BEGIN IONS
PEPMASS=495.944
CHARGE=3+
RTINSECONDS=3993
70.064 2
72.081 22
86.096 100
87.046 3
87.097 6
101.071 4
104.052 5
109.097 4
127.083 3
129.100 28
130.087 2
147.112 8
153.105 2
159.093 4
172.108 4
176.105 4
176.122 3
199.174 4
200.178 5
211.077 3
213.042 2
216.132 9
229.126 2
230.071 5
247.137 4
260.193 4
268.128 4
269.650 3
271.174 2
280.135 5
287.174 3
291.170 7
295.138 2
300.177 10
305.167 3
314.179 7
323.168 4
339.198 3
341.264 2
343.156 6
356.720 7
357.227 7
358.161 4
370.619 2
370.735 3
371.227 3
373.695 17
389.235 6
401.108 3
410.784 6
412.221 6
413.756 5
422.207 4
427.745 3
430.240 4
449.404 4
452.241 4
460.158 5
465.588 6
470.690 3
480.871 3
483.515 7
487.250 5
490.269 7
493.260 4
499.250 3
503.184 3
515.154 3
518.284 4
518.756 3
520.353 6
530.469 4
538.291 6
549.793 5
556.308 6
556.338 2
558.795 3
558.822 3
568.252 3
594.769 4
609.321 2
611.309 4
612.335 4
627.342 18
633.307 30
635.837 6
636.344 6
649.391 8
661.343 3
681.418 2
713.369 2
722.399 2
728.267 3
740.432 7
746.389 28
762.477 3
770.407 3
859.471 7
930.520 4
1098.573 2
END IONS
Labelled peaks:
ion	m/z
y1+ +K	147.112
y3+ +LE	389.235
y4+ +E	518.284
y5+ +D	633.307
y6+ +I	746.389
y6++	373.695
y7+ +L	859.471
y7++	430.240
y8+ +A	930.520
y10++ +VS	558.822
y12++ +PG	635.837
b2+ +SK	216.132
b6+	556.308
b7+ +A	627.342
b7++	314.179
b8+ +L	740.432
y1-H2O+	129.100
y1-NH3+	130.087
y3-H2O+	371.227
b6-H2O+	538.291
b6-H2O++	269.650
b7-H2O++	305.167
b13-H2O++	661.343
parent-NH3+++	490.269
IDE internal	358.161
P immonium	70.064
V immonium	72.081
L/I immonium	86.096
y12++ 13C	636.344
Likeliest peptide: SKPGVSALIDELEK
Assignment confidence: 0.98
Explained intensity: 56%
Bond coverage: 9 of 13
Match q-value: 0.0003
Protein: Glycine-rich protein (L484_021067, W9R1K2)
Location: 52-65

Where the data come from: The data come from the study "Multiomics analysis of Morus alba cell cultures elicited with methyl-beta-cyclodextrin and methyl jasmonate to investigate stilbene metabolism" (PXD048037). The sample under study is from Morus alba. Sample details: material: suspension culture cells; extract: total protein, phenol extraction, tryptic digest; time: 24 h. Protease: trypsin. Acquisition: CID on 6550 iFunnel Q-TOF LC/MS.